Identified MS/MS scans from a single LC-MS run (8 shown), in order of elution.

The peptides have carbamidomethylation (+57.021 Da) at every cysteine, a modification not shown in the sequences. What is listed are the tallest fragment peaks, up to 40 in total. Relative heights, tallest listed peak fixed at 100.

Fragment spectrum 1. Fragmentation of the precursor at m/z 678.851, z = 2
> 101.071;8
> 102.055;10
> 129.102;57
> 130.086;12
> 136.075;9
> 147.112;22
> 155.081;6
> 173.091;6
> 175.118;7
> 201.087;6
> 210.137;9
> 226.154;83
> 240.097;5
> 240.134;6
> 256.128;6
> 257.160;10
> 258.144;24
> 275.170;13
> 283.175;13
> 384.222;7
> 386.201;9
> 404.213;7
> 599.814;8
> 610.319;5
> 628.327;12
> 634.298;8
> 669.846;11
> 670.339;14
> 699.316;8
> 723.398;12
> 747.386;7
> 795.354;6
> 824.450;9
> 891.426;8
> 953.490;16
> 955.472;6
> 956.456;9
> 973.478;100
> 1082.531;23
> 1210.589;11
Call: TGPKPELTEEQK
Posterior probability: 99%
Elemental formula: C58H97N15O22 | Backbone bonds with an ion: 10 of 11 | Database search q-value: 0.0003 | Source protein: Caltractin (LOC116291872, A0A6P8HEV8) | Protein positions: 19-30
Ions assigned: 101.071 [Q immonium], 102.055 [E immonium], 129.102 [y1-18], 130.086 [y1-17], 147.112 [y1], 155.081 [internal-GP], 226.154 [internal-PK], 256.128 [b3], 257.160 [y2-18], 258.144 [y2-17], 275.170 [y2], 283.175 [internal-GPK], 384.222 [b4], 386.201 [y3-18], 404.213 [y3], 599.814 [y10(2+)], 610.319 [b6], 628.327 [y11(2+)], 634.298 [y5], 669.846 [precursor-18(2+)], 670.339 [precursor-17(2+)], 699.316 [internal-PELTEE], 723.398 [b7], 747.386 [y6], 824.450 [b8], 953.490 [b9], 955.472 [y8-18], 956.456 [y8-17], 973.478 [y8], 1082.531 [b10], 1210.589 [b11]

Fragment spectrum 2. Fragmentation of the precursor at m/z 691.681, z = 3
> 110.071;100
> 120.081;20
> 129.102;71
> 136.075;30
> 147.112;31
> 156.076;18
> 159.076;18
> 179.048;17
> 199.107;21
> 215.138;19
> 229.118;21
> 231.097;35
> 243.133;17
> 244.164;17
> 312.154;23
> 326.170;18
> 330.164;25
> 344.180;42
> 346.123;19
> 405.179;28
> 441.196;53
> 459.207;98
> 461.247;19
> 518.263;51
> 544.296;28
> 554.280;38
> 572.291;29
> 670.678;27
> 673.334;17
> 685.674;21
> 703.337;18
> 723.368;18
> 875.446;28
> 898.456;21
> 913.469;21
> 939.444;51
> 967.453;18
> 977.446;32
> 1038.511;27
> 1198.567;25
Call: ADKENNILHVTDTGIGM(ox)TK
Posterior probability: 90%
Elemental formula: C86H145N25O32S | Backbone bonds with an ion: 5 of 18 | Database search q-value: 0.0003 | Source protein: Endoplasmin-like (LOC116304863, A0A6P8IX34) | Protein positions: 145-163
Ions assigned: 110.071 [H immonium], 129.102 [y1-18], 147.112 [y1], 159.076 [a2], 518.263 [b9(2+)], 685.674 [precursor-18(3+)], 723.368 [y7], 875.446 [y9-64], 898.456 [b8], 939.444 [y9], 1038.511 [y10]

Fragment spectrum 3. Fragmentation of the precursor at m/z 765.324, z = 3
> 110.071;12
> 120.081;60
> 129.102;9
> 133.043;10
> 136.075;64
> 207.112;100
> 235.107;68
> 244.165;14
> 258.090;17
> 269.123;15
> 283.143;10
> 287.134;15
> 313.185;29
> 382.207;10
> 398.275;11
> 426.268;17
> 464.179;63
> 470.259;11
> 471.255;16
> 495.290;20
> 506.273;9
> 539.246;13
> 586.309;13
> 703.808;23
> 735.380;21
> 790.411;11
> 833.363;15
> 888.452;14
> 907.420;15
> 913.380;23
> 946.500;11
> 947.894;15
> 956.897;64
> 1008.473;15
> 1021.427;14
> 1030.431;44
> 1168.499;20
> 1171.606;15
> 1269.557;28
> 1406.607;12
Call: AYFSCTSAHTCTGDGTAMISR
Posterior probability: 99%
Elemental formula: C93H144N28O34S3 | Backbone bonds with an ion: 11 of 20 | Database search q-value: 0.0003 | Source protein: Succinate dehydrogenase [ubiquinone] flavoprotein subunit, mitochondrial (LOC116293155, A0A6P8HUS3) | Protein positions: 262-282
Ions assigned: 110.071 [H immonium], 120.081 [F immonium], 133.043 [C(cam) immonium], 136.075 [Y immonium], 207.112 [a2], 235.107 [b2], 506.273 [y4], 703.808 [y13(2+)], 735.380 [y7], 833.363 [y16(2+)], 907.420 [y9], 913.380 [y17(2+)], 947.894 [y18-18(2+)], 956.897 [y18(2+)], 1008.473 [y10], 1021.427 [y19-18(2+)], 1030.431 [y19(2+)], 1168.499 [y11], 1269.557 [y12], 1406.607 [y13]

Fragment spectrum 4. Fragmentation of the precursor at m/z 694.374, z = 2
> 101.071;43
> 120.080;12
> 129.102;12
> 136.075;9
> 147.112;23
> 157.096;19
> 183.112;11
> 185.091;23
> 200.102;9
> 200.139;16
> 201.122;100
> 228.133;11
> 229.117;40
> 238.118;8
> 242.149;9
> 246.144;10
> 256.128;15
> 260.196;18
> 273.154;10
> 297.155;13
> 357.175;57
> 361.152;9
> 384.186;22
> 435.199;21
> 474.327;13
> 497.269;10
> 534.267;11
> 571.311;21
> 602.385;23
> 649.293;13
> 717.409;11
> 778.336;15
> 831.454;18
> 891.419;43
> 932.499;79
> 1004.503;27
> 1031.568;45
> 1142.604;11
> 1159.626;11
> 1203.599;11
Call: DIQVTNDGATILK
Posterior probability: 99%
Elemental formula: C59H102N16O22 | Backbone bonds with an ion: 9 of 12 | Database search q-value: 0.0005 | Source protein: T-complex protein 1 subunit beta (LOC116289398, A0A6P8HHW9) | Protein positions: 58-70
Ions assigned: 101.071 [Q immonium], 129.102 [y1-18], 147.112 [y1], 200.139 [internal-QV-28], 201.122 [a2], 228.133 [internal-QV], 229.117 [b2], 242.149 [internal-IQ], 260.196 [y2], 357.175 [b3], 474.327 [y4], 571.311 [y11-18(2+)], 602.385 [y6], 717.409 [y7], 831.454 [y8], 932.499 [y9], 1031.568 [y10], 1142.604 [y11-17], 1159.626 [y11]
Probable co-eluting peptide: SPAQILEDVCQK, charge 2, m/z 694.35; its peaks: 185.091 [b2], 256.128 [b3], 384.186 [b4], 435.199 [y3], 497.269 [b5], 534.267 [y4], 649.293 [y5], 778.336 [y6], 891.419 [y7], 1004.503 [y8], 1203.599 [y10]

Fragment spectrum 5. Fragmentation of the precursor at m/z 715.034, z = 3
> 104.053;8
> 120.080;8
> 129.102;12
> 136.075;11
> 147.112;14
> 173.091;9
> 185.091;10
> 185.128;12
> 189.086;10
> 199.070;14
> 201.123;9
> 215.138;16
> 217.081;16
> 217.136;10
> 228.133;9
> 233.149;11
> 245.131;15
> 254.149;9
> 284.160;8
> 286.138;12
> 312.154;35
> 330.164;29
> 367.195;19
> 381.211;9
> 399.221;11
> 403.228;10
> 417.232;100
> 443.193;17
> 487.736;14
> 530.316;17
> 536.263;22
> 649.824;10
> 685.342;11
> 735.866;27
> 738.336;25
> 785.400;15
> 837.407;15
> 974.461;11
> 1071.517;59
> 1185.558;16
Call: ESLMLVTALNPHVGYDNAAK
Posterior probability: 99%
Elemental formula: C94H151N25O30S | Backbone bonds with an ion: 13 of 19 | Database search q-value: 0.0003 | Source protein: fumarate hydratase (LOC116294387, A0A6P8HN98) | Protein positions: 439-458
Ions assigned: 104.053 [M immonium], 129.102 [y1-18], 136.075 [Y immonium], 147.112 [y1], 173.091 [internal-TA], 185.128 [internal-AL], 189.086 [a2], 199.070 [b2-18], 201.123 [y2-17], 217.081 [b2], 217.136 [internal-LM-28], 228.133 [internal-LN], 245.131 [internal-LM], 312.154 [b3-18], 330.164 [b3], 403.228 [y4], 443.193 [b4-18], 487.736 [y9(2+)], 536.263 [y10(2+)], 649.824 [y12(2+)], 685.342 [y13(2+)], 735.866 [y14(2+)], 738.336 [y7], 785.400 [y15(2+)], 837.407 [y8], 974.461 [y9], 1071.517 [y10], 1185.558 [y11]

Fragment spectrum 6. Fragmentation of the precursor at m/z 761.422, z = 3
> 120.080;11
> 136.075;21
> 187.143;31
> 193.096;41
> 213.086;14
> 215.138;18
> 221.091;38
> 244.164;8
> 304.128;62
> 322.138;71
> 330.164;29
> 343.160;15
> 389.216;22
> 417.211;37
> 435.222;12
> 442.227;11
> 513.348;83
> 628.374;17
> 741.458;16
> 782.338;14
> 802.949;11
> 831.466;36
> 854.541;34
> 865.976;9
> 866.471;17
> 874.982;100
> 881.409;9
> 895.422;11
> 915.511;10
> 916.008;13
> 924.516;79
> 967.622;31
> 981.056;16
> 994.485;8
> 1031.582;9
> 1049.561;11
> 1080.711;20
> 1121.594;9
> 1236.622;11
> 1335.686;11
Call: GYTIVSGGTDNHLILLDLRPK
Posterior probability: 99%
Elemental formula: C102H168N28O31 | Backbone bonds with an ion: 13 of 20 | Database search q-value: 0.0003 | Source protein: Serine hydroxymethyltransferase (LOC116295461, A0A6P8HUZ8) | Protein positions: 359-379
Ions assigned: 136.075 [Y immonium], 187.143 [internal-TI-28], 193.096 [a2], 215.138 [internal-TI], 221.091 [b2], 244.164 [y2], 304.128 [b3-18], 322.138 [b3], 417.211 [b4-18], 435.222 [b4], 513.348 [y4], 628.374 [y5], 741.458 [y6], 802.949 [y14(2+)], 831.466 [y15(2+)], 854.541 [y7], 865.976 [y16-18(2+)], 866.471 [y16-17(2+)], 874.982 [y16(2+)], 915.511 [y17-18(2+)], 916.008 [y17-17(2+)], 924.516 [y17(2+)], 967.622 [y8], 981.056 [y18(2+)], 1031.582 [y19(2+)], 1080.711 [y9]

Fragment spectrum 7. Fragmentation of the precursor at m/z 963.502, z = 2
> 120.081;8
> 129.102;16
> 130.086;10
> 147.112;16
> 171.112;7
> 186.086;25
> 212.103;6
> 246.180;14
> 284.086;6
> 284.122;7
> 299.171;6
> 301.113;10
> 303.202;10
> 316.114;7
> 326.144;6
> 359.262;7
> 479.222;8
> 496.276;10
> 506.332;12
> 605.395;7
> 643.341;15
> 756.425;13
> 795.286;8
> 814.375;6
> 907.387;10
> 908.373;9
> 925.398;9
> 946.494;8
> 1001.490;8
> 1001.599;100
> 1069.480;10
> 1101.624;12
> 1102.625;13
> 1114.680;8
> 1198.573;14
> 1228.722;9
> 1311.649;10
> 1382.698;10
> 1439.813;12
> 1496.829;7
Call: EGDQGPNNIPADIVFIVK
Posterior probability: 99%
Elemental formula: C86H136N22O28 | Backbone bonds with an ion: 10 of 17 | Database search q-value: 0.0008 | Source protein: DnaJ homolog subfamily B member 13 (LOC116304531, A0A6P8IVH7) | Protein positions: 193-210
Ions assigned: 120.081 [F immonium], 129.102 [y1-18], 130.086 [y1-17], 147.112 [y1], 186.086 [internal-QG], 212.103 [internal-PN], 246.180 [y2], 284.086 [b3-18], 284.122 [internal-PAD], 301.113 [internal-GDQ], 326.144 [internal-PNN], 359.262 [y3], 496.276 [internal-PADIV], 506.332 [y4], 605.395 [y5], 643.341 [internal-PADIVF], 795.286 [b8-17], 907.387 [b9-18], 908.373 [b9-17], 925.398 [b9], 1001.599 [y9], 1114.680 [y10], 1228.722 [y11], 1439.813 [y13], 1496.829 [y14]

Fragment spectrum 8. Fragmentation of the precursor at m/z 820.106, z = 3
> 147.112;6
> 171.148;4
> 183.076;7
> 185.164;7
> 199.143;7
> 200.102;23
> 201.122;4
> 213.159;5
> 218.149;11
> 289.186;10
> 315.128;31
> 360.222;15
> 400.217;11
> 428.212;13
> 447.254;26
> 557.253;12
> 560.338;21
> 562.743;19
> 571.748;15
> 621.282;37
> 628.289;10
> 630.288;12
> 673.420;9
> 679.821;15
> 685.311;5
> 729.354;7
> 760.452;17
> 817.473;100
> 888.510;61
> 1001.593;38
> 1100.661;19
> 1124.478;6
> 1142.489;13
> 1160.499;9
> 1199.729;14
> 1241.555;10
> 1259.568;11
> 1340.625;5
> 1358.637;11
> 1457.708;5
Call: AQDIEAGDGTTTVVVIAGSLLSAAAK
Posterior probability: 99%
Elemental formula: C105H180N28O39 | Backbone bonds with an ion: 20 of 25 | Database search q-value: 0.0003 | Source protein: T-complex protein 1 subunit delta (LOC116287567, A0A6P8HBP9) | Protein positions: 94-119
Ions assigned: 147.112 [y1], 171.148 [internal-VV-28], 183.076 [b2-17], 185.164 [internal-VI-28], 199.143 [internal-VV], 200.102 [b2], 201.122 [y2-17], 213.159 [internal-VI], 218.149 [y2], 289.186 [y3], 315.128 [b3], 360.222 [y4], 400.217 [a4], 428.212 [b4], 447.254 [y5], 557.253 [b5], 560.338 [y6], 628.289 [b6], 673.420 [y7], 685.311 [b7], 760.452 [y8], 817.473 [y9], 888.510 [y10], 1001.593 [y11], 1100.661 [y12], 1142.489 [b12-18], 1160.499 [b12], 1199.729 [y13], 1241.555 [b13-18], 1259.568 [b13], 1340.625 [b14-18], 1358.637 [b14], 1457.708 [b15]

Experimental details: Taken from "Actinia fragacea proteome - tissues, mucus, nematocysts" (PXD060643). The sample is from Actinia fragacea. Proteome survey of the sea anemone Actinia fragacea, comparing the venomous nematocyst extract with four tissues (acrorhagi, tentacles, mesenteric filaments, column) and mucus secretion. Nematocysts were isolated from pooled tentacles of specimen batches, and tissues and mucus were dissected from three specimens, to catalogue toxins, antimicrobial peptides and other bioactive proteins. Recorded for this sample: extract: SDT buffer protein extract, trypsin digest. Enzymatic digestion was performed using trypsin. The peptides were measured on Q Exactive HF.